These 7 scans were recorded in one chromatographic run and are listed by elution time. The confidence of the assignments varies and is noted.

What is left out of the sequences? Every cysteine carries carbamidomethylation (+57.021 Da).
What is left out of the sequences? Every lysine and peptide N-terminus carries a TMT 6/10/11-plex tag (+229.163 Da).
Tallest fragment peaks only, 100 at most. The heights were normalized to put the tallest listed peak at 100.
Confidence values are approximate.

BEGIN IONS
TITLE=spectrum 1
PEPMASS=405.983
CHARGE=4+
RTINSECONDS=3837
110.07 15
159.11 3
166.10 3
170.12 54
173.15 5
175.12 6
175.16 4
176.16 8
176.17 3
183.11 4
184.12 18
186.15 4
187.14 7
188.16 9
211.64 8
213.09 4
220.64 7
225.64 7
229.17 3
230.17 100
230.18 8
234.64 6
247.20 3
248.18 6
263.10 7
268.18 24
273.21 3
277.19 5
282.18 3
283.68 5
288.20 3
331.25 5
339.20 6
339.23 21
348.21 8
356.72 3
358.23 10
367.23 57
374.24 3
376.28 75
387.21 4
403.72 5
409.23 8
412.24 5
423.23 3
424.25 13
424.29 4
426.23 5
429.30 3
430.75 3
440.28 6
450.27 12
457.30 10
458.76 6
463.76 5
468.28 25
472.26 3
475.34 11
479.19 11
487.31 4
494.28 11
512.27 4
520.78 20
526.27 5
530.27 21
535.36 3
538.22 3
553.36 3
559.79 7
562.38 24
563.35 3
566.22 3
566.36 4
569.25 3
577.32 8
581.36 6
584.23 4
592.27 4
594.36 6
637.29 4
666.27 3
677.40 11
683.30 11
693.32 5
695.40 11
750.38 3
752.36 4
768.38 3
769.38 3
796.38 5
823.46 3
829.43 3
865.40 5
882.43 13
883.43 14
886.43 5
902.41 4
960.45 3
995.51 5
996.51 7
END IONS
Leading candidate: HTLNQVDSVK + a sodium ion in place of a proton (+21.982 Da) (site open) (prob. 0.90)
Annotation: 376.28 = y1; 475.34 = y2; 562.38 = y3; 463.76 = y6++; 520.78 = y7++; 577.32 = y8++; 367.23 = b1; 184.12 = b1++; 468.28 = b2; 234.64 = b2++; 581.36 = b3; 695.40 = b4; 348.21 = b4++; 823.46 = b5; 412.24 = b5++; 530.27 = b7++; 512.27 = y7-NH3++; 450.27 = b2-H2O; 225.64 = b2-H2O++; 563.35 = b3-H2O; 282.18 = b3-H2O++; 339.20 = b4-H2O++; 403.72 = b5-NH3++; 339.23 = a1; 440.28 = a2; 553.36 = a3; 479.19 = int NQVD[+21.9819]; 110.07 = imm. H; 230.17 = intact tag

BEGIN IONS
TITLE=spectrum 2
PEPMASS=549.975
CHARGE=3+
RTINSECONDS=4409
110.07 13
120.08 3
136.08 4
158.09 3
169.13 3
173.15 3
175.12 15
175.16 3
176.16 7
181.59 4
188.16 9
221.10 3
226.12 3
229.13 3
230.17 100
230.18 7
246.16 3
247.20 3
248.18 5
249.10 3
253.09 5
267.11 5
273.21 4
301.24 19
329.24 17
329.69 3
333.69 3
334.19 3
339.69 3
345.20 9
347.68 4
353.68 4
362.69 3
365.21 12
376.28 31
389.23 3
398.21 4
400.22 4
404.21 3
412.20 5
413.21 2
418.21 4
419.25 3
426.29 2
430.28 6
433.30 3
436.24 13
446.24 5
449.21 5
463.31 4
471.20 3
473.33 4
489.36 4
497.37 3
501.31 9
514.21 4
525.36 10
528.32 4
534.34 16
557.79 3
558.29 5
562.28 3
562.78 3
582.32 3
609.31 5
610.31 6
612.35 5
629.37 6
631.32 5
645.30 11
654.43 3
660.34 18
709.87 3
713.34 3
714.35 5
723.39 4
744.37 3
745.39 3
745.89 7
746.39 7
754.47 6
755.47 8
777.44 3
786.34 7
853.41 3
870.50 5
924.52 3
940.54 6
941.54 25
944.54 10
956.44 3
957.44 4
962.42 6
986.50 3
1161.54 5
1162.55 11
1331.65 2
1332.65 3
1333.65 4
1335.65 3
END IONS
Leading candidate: VPVHDVTDASK with a sodium ion in place of a proton (+21.982 Da); the site is not settled (prob. 0.90)
Annotation: 376.28 = y1; 463.31 = y2; 534.34 = y3; 436.24 = y6++; 986.50 = y7; 562.28 = y8++; 660.34 = y10++; 329.24 = b1; 426.29 = b2; 525.36 = b3; 777.44 = b5; 389.23 = b5++; 557.79 = b8++; 301.24 = a1; 497.37 = a3; 334.19 = int PVH; 449.21 = int PVHD; 110.07 = imm. H; 230.17 = intact tag; 562.78 = y8++ isotope

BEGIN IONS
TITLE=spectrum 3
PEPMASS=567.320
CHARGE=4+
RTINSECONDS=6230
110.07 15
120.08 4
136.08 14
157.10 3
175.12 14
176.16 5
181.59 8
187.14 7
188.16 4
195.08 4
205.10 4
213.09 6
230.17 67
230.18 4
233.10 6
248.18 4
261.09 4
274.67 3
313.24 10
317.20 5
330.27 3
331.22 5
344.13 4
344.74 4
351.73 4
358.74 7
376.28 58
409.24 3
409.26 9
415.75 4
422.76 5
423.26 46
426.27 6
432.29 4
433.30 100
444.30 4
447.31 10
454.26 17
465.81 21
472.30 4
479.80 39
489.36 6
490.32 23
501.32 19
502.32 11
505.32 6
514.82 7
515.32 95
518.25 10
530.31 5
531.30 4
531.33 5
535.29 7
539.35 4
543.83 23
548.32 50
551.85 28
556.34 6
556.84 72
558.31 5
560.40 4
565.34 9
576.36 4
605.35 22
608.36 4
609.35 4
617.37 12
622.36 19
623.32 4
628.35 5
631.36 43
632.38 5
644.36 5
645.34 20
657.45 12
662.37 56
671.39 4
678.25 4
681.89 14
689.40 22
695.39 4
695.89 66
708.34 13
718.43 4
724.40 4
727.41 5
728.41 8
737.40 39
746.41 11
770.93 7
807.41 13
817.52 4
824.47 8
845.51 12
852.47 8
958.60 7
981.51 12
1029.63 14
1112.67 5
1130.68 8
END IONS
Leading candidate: KEEIATMETINN[+0.9840]GK (prob. 0.90)
Calculated mass: 2265.2495 Da
Annotation: 376.28 = y1; 433.30 = y2; 548.32 = y3; 274.67 = y3++; 662.37 = y4; 358.74 = b2++; 845.51 = b3; 423.26 = b3++; 958.60 = b4; 479.80 = b4++; 1029.63 = b5; 515.32 = b5++; 1130.68 = b6; 631.36 = b7++; 695.89 = b8++; 746.41 = b9++; 530.31 = y3-H2O; 531.30 = y3-NH3; 644.36 = y4-H2O; 645.34 = y4-NH3; 1112.67 = b6-H2O; 556.84 = b6-H2O++; 622.36 = b7-H2O++; 737.40 = b9-H2O++; 817.52 = a3; 205.10 = int TM-CO; 233.10 = int TM; 261.09 = int ME; 230.17 = intact tag

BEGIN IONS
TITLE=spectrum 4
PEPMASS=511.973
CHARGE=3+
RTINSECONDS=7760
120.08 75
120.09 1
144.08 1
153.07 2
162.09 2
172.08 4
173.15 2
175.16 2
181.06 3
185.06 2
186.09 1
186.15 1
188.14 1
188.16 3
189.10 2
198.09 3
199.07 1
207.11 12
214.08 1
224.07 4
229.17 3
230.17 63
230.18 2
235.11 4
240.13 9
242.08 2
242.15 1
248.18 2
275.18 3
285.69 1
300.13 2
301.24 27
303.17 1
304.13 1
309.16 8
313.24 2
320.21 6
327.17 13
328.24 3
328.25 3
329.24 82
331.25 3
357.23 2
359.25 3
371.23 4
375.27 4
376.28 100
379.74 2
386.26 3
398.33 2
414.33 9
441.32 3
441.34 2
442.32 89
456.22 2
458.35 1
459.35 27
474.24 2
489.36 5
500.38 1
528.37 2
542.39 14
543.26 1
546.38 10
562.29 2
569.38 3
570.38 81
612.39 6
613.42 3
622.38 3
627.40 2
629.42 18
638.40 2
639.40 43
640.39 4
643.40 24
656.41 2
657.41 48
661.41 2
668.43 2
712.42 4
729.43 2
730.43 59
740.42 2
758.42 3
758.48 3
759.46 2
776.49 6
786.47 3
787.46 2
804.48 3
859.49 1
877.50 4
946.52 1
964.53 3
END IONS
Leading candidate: VLQSFS[-18.0106]DGLK (prob. 0.60); alternatively VLQSFSD[-18.0106]GLK (prob. 0.30)
The fragments leave the site open.
Annotation (best match): 376.28 = y1; 489.36 = y2; 546.38 = y3; 661.41 = y4; 730.43 = y5; 877.50 = y6; 964.53 = y7; 329.24 = b1; 442.32 = b2; 570.38 = b3; 657.41 = b4; 804.48 = b5; 359.25 = y1-NH3; 528.37 = y3-H2O; 643.40 = y4-H2O; 712.42 = y5-H2O; 859.49 = y6-H2O; 946.52 = y7-H2O; 639.40 = b4-H2O; 640.39 = b4-NH3; 786.47 = b5-H2O; 787.46 = b5-NH3; 301.24 = a1; 414.33 = a2; 542.39 = a3; 629.42 = a4; 776.49 = a5; 185.06 = int S[-18.0106]D; 207.11 = int SF-CO; 224.07 = int S[-18.0106]DG-H2O; 235.11 = int SF; 242.08 = int S[-18.0106]DG; 242.15 = int LQ; 304.13 = int SFS[-18.0106]; 120.08 = imm. F; 230.17 = intact tag

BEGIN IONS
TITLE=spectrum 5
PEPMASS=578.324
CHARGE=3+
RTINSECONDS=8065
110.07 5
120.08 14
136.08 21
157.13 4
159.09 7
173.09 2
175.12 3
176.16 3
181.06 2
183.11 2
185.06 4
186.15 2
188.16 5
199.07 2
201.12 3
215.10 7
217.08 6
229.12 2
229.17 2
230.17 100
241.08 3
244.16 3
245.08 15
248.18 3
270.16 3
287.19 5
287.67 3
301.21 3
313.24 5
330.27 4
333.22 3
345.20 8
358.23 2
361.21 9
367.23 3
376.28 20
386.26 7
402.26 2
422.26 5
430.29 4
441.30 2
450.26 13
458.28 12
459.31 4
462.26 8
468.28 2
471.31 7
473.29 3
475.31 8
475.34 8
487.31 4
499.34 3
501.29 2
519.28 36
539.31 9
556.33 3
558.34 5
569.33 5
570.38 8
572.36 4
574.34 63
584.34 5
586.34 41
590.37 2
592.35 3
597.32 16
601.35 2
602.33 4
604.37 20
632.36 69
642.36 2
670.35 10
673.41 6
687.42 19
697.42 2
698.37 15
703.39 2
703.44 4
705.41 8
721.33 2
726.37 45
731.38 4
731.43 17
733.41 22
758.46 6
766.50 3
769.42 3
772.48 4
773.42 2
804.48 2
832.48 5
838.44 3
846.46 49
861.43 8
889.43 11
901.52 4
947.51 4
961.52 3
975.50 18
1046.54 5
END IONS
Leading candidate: MTGLVDEAIDT[-18.0106]K (prob. 0.85)
Calculated mass: 1731.9483 Da
Annotation: 376.28 = y1; 459.31 = y2; 574.34 = y3; 287.67 = y3++; 687.42 = y4; 758.46 = y5; 361.21 = b1; 462.26 = b2; 519.28 = b3; 632.36 = b4; 731.43 = b5; 846.46 = b6; 975.50 = b7; 1046.54 = b8; 441.30 = y2-H2O; 556.33 = y3-H2O; 333.22 = a1; 604.37 = a4; 703.44 = a5; 947.51 = a7; 230.17 = intact tag

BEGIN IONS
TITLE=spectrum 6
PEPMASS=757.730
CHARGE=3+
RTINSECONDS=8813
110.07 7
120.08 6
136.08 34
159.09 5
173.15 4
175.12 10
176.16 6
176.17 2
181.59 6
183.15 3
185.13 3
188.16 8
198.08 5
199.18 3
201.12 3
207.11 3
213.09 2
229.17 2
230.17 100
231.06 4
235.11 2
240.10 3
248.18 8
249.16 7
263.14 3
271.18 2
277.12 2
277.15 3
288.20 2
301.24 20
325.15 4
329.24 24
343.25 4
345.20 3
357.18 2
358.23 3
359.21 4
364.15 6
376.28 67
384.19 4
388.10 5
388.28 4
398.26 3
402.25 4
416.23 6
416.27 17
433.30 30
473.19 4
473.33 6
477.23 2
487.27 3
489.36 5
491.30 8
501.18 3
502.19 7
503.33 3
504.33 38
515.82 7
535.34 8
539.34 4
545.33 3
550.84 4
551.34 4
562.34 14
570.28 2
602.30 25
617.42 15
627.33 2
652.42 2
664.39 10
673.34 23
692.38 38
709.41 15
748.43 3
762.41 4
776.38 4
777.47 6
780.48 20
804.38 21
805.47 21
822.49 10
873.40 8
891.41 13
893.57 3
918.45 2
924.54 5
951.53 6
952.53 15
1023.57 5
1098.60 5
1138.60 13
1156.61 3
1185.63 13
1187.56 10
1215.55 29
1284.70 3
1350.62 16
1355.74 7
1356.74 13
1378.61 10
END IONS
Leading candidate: GEADAMSLD[-18.0106]GGYIYIAGK (prob. 0.65); alternatively GEADAMSLD[-18.0106]GGYLYIAGK (prob. 0.20)
These differ only by I and L, which have the same mass.
Annotation (best match): 376.28 = y1; 433.30 = y2; 504.33 = y3; 617.42 = y4; 780.48 = y5; 893.57 = y6; 416.23 = b2; 487.27 = b3; 602.30 = b4; 673.34 = b5; 804.38 = b6; 891.41 = b7; 1215.55 = b11; 1378.61 = b12; 416.27 = y2-NH3; 873.40 = b7-H2O; 776.38 = a6; 1187.56 = a11; 1350.62 = a12; 325.15 = int LD[-18.0106]GG; 136.08 = imm. Y; 230.17 = intact tag

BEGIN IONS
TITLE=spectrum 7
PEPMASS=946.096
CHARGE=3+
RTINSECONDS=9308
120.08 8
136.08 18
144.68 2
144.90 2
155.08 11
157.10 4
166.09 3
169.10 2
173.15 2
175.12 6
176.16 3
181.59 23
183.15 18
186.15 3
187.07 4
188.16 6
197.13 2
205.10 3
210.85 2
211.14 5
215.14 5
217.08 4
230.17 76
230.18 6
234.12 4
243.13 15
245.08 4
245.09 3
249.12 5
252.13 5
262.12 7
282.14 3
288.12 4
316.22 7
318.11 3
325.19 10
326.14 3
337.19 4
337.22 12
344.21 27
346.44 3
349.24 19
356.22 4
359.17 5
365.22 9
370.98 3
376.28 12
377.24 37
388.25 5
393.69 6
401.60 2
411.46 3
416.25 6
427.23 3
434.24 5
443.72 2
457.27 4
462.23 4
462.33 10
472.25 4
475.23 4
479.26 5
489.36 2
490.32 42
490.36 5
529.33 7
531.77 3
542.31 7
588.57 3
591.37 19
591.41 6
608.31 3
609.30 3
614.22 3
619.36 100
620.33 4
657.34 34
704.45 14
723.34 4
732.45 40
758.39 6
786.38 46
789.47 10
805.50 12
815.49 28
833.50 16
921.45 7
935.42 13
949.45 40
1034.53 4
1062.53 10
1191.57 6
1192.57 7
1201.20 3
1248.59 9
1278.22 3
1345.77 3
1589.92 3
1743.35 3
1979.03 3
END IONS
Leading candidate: NPTDEYLEGMMSEAP[+15.9949]GPINFTMF (prob. 0.45); alternatively NPTDEYLEGM[+15.9949]MSEAPGPINFTMF (prob. 0.15); alternatively NPTDEYLEGMM[+15.9949]SEAPGPINFTMF (prob. 0.15); alternatively NPTDEYLEGMMSEAPGPINFTM[+15.9949]F (prob. 0.10)
The fragments leave the site open.
Annotation (best match): 166.09 = y1; 344.21 = b1; 542.31 = b3; 657.34 = b4; 786.38 = b5; 949.45 = b6; 1062.53 = b7; 1191.57 = b8; 1248.59 = b9; 316.22 = a1; 758.39 = a5; 921.45 = a6; 1034.53 = a7; 288.12 = int SEA; 318.11 = int EGM; 325.19 = int PIN; 472.25 = int PINF; 120.08 = imm. F; 136.08 = imm. Y; 230.17 = intact tag; 1192.57 = b8 isotope

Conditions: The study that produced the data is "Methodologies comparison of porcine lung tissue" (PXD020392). Sample: Sus scrofa domesticus. Sample details: material: lung tissue; tmt mix: control and hydrogen sulfide inhalation lung samples; fraction: fraction 4. Enzyme used for proteolysis: trypsin. Setup: Orbitrap Fusion Lumos, HCD.